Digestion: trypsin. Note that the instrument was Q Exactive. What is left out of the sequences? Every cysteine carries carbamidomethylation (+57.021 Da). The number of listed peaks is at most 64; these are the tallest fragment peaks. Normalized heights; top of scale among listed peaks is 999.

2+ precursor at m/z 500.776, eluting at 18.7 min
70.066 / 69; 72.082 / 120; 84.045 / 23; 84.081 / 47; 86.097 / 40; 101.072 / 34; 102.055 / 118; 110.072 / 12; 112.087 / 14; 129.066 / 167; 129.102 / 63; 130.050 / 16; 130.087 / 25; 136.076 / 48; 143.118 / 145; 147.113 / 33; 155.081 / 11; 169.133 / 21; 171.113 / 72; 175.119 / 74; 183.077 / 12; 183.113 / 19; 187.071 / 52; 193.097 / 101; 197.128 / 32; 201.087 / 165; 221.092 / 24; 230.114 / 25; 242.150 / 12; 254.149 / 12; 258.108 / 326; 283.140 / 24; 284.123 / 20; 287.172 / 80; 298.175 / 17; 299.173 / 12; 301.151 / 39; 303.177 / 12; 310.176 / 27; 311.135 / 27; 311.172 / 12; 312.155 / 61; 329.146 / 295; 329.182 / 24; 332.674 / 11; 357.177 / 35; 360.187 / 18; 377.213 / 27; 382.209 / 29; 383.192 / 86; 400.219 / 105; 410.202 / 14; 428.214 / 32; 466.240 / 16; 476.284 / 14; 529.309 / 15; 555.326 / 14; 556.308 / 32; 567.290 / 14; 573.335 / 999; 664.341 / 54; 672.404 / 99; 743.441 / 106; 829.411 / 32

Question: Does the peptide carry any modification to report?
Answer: No, nothing to report.

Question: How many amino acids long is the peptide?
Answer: The peptide has 10 residues.

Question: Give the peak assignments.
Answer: imm(P) at 70.066 | imm(V) at 72.082 | imm(E-H2O) at 84.045 | a2 at 101.072 | imm(E) at 102.055 | imm(R-NH3) at 112.087 | b2 at 129.066 | internal AV-CO at 143.118 | internal VP-CO at 169.133 | internal AV at 171.113 | y1 at 175.119 | internal EA-H2O at 183.077 | internal GE at 187.071 | internal VP at 197.128 | internal EA at 201.087 | a3 at 230.114 | b3 at 258.108 | y5(2+) at 287.172 | internal PVT at 298.175 | a4 at 301.151 | b4-H2O at 311.135 | b4 at 329.146 | internal GEAV at 357.177 | y3-NH3 at 360.187 | y3 at 377.213 | a5 at 400.219 | b5-H2O at 410.202 | b5 at 428.214 | y4 at 476.284 | y5-H2O at 555.326 | y5-NH3 at 556.308 | y5 at 573.335 | y6 at 672.404 | y7 at 743.441

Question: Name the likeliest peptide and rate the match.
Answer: AGEAVPVTTR
Assignment confidence: secure

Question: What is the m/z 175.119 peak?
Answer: That peak, m/z 175.119, is y1: the last residue (R), charge 1+.